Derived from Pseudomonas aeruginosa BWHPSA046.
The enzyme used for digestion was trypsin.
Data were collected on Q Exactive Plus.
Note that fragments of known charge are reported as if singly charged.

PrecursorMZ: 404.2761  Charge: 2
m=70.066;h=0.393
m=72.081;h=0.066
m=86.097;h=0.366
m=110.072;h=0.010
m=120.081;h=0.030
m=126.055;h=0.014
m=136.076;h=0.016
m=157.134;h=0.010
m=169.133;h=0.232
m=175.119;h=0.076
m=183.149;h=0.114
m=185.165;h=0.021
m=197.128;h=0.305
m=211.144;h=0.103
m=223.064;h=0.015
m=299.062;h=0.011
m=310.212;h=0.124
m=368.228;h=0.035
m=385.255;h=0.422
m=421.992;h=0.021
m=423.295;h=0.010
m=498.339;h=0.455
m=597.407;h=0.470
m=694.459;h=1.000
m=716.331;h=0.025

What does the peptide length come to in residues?
Peptide length = 7 residues.

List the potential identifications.
LPVIPIR - 0.85; else LPVLPLR - 0.10
The I/L forms fit the peaks equally well.

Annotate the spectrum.
ion	m/z
P immonium	70.066
V immonium	72.081
L/I immonium	86.097
internal PV-CO	169.133
y1	175.119
a2	183.149
internal PV	197.128
b2	211.144
b3	310.212
y3-NH3	368.228
y3	385.255
b4	423.295
y4	498.339
y5	597.407
y6	694.459

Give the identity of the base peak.
Identity of m/z 694.459: y6 - the last 6 residues (PVIPIR), charge 1+.

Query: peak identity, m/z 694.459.
At m/z 694.459 the ion is y6, which denotes the last 6 residues (PVIPIR), charge 1+.

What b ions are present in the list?
b2, b3 and b4.

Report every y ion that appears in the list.
y1, y3, y4, y5 and y6.